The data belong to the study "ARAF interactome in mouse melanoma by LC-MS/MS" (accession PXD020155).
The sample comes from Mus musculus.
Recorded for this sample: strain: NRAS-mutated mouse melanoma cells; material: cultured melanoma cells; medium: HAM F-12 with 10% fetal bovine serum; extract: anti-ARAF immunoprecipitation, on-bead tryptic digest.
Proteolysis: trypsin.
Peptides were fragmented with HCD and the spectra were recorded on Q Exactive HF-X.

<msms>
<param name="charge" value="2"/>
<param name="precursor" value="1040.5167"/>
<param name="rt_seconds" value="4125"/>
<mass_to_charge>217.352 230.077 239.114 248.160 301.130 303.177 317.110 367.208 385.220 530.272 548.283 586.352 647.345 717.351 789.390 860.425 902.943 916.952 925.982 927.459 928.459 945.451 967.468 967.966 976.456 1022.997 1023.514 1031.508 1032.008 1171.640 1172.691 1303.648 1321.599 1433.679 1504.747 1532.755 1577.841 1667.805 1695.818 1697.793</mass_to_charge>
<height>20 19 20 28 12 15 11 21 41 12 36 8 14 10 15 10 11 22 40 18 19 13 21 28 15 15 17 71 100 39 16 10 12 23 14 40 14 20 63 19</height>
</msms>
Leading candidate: NDSWGSFDLRAAIVYHTK, probability 99%
Modifications: none; Formula: C94H138N26O28; Share of listed intensity explained: 70%; Species: Mus musculus; Order not shown by the fragments: N1-D2, G5-D8, L9-I13
Ions assigned: {"precursor-NH3++": 1032.008, "precursor-H2O++": 1031.508, "b15": 1695.818, "y3": 385.220, "y16++": 925.982, "b14": 1532.755, "y4": 548.283, "b17++ isotope": 967.966, "y2": 248.160, "b13": 1433.679, "b16++": 916.952, "b17++": 967.468, "y3-H2O": 367.208, "int. HT": 239.114, "b2": 230.077, "a14": 1504.747, "y14": 1577.841, "y5": 647.345, "y4-H2O": 530.272, "int. YH": 301.130, "b3": 317.110, "b13++": 717.351, "y10++": 586.352}